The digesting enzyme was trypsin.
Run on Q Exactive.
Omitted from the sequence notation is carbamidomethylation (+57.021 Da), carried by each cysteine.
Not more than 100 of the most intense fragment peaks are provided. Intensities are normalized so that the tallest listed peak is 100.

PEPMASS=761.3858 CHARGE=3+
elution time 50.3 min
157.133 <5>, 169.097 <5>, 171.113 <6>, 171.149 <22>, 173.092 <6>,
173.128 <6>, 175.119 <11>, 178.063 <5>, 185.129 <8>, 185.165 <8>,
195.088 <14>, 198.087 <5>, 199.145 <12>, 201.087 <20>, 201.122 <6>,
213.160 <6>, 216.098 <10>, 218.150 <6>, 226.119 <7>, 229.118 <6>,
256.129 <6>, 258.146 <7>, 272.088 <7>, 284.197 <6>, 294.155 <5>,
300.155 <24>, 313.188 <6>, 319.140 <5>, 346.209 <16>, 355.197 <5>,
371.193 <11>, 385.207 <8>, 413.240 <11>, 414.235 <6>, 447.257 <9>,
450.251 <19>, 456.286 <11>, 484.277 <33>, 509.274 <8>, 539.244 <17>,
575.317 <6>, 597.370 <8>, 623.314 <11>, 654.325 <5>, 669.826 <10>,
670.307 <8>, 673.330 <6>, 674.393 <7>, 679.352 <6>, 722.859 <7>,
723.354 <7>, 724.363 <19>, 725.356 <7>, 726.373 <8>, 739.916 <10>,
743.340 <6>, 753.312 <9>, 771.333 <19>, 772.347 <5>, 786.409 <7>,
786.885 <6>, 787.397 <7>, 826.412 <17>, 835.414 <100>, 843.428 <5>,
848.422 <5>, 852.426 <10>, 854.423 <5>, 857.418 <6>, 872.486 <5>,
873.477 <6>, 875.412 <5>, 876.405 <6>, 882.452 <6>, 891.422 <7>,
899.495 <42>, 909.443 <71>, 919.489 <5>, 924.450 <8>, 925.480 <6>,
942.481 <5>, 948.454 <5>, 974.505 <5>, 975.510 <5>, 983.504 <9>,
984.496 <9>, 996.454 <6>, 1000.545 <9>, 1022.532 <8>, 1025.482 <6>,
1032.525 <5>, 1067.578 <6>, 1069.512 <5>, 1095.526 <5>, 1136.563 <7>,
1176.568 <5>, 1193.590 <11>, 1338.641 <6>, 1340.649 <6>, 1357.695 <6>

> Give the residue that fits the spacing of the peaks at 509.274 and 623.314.
The gap is 114.040, which matches asparagine (N), residue mass 114.043.

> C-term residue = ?
Lysine (K).

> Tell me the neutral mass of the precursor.
It is 2281.136 Da, since (m/z − 1.00728) × 3 gives that value.

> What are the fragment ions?
218.150 = y2 +AK, 346.209 = y4 +GA, 509.274 = y5 +Y, 623.314 = y6 +N, 724.363 = y7 +T, 852.426 = y8 +Q, 909.443 = y9 +G, 1022.532 = y10 +I, 1136.563 = y11 +N, 1193.590 = y12 +G, 1340.649 = y13 +F, 199.145 = b2 +VV, 313.188 = b3 +N, 414.235 = b4 +T, 942.481 = b10, 201.122 = y2-NH3, 891.422 = y9-H2O, 1176.568 = y12-NH3, 171.149 = a2, 258.146 = internal SGL, 319.140 = internal FGN, 355.197 = internal PSGL

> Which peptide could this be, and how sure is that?
VVNTSSPSGLFGNIGQTNYGAAK, probability 0.99

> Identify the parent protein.
Oxidoreductase (FRAAL3794, Q0RJ75), residues 153 to 175.

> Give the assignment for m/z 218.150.
m/z 218.150 is due to y2, that is, the last 2 residues (AK), charge 1+.